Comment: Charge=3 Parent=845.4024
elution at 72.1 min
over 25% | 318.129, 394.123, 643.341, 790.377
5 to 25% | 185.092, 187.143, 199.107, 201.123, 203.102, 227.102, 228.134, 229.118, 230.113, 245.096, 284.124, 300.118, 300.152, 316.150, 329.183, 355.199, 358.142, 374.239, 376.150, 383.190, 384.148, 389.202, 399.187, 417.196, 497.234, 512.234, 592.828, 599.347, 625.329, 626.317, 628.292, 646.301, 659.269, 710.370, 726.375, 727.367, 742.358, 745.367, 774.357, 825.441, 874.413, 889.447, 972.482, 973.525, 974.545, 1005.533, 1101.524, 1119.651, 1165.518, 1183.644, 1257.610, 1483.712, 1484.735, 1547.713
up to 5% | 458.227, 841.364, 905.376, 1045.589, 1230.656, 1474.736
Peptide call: TTDVTGAVELPEGVEM(+15.99)VM(+15.99)PGDNLK
Estimated probability: 0.99
PTMs: oxidation on M16 and oxidation on M18
Molecular formula: C106H176N26O41S2
Theoretical neutral mass: 2533.1928 Da
Mass error: -2.9 ppm
Share of listed intensity explained: 79%
Bonds covered: 12 of 23
Order not shown by the fragments: T5-A7, P11-V14, E15-M16, P19-D21, N22-K24
Assigned peaks:
374.239 y3
643.341 y6
790.377 y7
889.447 y8
1165.518 y10
1547.713 y14
774.357 y14++
203.102 b2
318.129 b3
417.196 b4
646.301 b7
745.367 b8
874.413 b9
625.329 y6-H2O
626.317 y6-NH3
726.375 y7-CH4SO
825.441 y8-CH4SO
972.482 y9-CH4SO
1101.524 y10-CH4SO
1257.610 y12-CH4SO
1483.712 y14-CH4SO
742.358 y14-CH4SO++
185.092 b2-H2O
300.118 b3-H2O
399.187 b4-H2O
628.292 b7-H2O
727.367 b8-H2O
389.202 a4
199.107 internal PE-CO
201.123 internal VT
227.102 internal PE
228.134 internal NL
229.118 internal VE
230.113 internal TGA
245.096 internal M(+15.99)P
284.124 internal PEG
300.152 internal AVE
316.150 internal TDV
329.183 internal VTGA
358.142 internal VEM(+15.99)-H2O
376.150 internal VEM(+15.99)
383.190 internal PEGV
384.148 internal PGDN
497.234 internal PGDNL
512.234 internal PEGVE
659.269 internal PEGVEM(+15.99)

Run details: The enzyme used for digestion was trypsin. Instrument used: Q Exactive.